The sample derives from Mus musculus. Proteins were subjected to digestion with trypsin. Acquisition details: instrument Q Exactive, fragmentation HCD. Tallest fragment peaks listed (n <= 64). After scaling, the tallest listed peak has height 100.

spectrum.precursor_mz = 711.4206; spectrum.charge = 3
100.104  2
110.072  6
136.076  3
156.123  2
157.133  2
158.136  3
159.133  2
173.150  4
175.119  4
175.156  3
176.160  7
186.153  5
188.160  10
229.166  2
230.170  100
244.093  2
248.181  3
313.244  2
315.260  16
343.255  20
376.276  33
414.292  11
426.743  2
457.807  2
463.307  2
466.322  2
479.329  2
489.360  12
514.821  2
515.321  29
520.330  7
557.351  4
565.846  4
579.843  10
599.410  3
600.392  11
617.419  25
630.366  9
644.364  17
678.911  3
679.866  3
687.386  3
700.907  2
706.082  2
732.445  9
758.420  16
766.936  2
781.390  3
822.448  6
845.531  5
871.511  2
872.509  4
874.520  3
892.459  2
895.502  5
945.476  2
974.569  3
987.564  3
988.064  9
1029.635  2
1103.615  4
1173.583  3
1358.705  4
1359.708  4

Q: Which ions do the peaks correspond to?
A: 376.276 y1, 489.360 y2, 617.419 y3, 732.445 y4, 845.531 y5, 974.569 y6, 1103.615 y7, 895.502 y11 2+, 343.255 b1, 414.292 b2, 557.351 b3, 457.807 b4 2+, 1029.635 b5, 515.321 b5 2+, 579.843 b6 2+, 644.364 b7 2+, 700.907 b8 2+, 758.420 b9 2+, 822.448 b10 2+, 599.410 y3-H2O, 600.392 y3-NH3, 315.260 a1, 244.093 int(DQ), 687.386 int(AE[+14.0157]K[+229.1629]D), 230.170 cleaved tag

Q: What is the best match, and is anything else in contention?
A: [+229.1629]-IAE[+14.0157]K[+229.1629]DEEIDQLK[+229.1629]
Certainty: 0.90